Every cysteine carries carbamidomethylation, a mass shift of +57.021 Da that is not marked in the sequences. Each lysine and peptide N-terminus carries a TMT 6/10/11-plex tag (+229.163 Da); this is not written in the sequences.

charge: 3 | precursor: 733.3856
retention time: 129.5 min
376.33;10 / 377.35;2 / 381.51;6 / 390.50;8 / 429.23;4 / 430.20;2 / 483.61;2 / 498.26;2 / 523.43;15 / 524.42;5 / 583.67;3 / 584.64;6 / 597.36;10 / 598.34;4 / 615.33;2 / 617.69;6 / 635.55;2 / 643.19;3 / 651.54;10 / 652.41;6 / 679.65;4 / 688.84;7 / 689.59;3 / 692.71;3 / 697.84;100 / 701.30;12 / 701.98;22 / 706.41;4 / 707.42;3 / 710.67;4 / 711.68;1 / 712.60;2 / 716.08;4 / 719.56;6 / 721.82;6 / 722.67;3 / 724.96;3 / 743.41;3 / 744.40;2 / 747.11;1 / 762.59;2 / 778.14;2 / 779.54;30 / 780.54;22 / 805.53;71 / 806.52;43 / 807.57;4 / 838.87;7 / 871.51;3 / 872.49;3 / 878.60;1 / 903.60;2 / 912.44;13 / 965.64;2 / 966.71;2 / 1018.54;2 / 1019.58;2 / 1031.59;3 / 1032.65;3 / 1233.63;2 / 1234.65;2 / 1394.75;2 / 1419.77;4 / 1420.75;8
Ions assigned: y(10)^2 = 697.84 | b(5) = 805.53 | b(5)+i = 806.52 | y(4) = 779.54 | y(2) = 523.43 | b(11)-H2O^2 = 701.30 | y(1) = 376.33 | y(3) = 651.54 | y(4)^2 = 390.50 | y(2)+i = 524.42 | b(11) = 1419.77 | b(4) = 706.41 | b(11)^2 = 710.67 | b(7) = 1031.59 | y(1)+i = 377.35 | y(4)-NH3 = 762.59 | y(6) = 965.64 | b(9) = 1233.63 | b(9)+i = 1234.65 | y(6)+i = 966.71 | y(5) = 878.60
Assignment: EEFAVPEN[Deamidated]SSVQQFK
Probability correct: 90%
Chemical formula: C93[13C]8H154N20[15N]2O32; Calculated mass: 2197.1309 Da; Error: +1.9 ppm; Matched intensity: 62%; Backbone bonds with an ion: 9 of 14; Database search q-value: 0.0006; Order not fixed by the main ion series: E1-A4, P6-E7, N8-S9

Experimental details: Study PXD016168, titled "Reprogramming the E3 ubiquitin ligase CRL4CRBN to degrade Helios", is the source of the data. The sample was obtained from Homo sapiens. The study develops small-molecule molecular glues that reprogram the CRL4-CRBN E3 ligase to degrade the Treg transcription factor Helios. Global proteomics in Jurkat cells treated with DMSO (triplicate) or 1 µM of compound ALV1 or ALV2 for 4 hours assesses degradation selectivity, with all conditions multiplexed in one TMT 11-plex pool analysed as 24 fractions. Sample conditions: run type: fraction series; strain: Jurkat; material: cells; health: T-cell acute lymphoblastic leukemia cell line; time: 4 hours; tmt channels: vehicle (DMSO) x3, ALV1 1 µM, ALV2 1 µM; fraction: 19. Digested with trypsin. MS instrument: Orbitrap Fusion Lumos | fragmentation: CID. Low-resolution MS/MS; allow 0.5 m/z on fragment masses.